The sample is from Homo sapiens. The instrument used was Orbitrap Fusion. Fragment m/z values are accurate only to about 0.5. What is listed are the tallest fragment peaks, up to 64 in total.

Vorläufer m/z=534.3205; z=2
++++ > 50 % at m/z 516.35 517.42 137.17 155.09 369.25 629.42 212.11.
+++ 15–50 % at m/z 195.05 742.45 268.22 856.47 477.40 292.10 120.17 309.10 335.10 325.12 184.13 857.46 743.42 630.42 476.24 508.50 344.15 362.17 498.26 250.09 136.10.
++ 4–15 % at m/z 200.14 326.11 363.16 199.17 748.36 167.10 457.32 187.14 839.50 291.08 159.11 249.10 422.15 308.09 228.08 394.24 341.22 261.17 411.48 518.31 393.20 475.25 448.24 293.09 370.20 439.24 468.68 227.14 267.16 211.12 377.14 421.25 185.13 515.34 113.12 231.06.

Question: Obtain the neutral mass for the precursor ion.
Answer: M = (m/z − 1.00728) × 2 = 1066.626 Da.

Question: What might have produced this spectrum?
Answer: NPNLLFTLK[Label:13C(6)15N(2)]
Posterior probability: 0.99

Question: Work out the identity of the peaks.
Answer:
- F immonium, 120.17
- y1-H2O+, 137.17
- y1+, 155.09
- a2+, 184.13
- b2-NH3+, 195.05
- b2+, 212.11
- y2+, 268.22
- b3-H2O+, 308.09
- b3-NH3+, 309.10
- b3+, 326.11
- y3+, 369.25
- y3+ iso1, 370.20
- b4-H2O+, 421.25
- b4-NH3+, 422.15
- b4+, 439.24
- y8++, 477.40
- y4+, 516.35
- y5+, 629.42
- y5+ iso1, 630.42
- y6+, 742.45
- y6+ iso1, 743.42
- y7-NH3+, 839.50
- y7+, 856.47
- y7+ iso1, 857.46

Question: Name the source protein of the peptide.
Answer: Ran-binding protein 9 (RANBP9, Q96S59), residues 437 to 445.

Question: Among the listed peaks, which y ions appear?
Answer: y1, y2, y3, y4, y5, y6, y7 and y8.

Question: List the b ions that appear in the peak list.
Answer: b2, b3 and b4.

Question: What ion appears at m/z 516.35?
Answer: m/z 516.35 is identified as y4+, representing the last 4 residues (FTLK), charge 1+.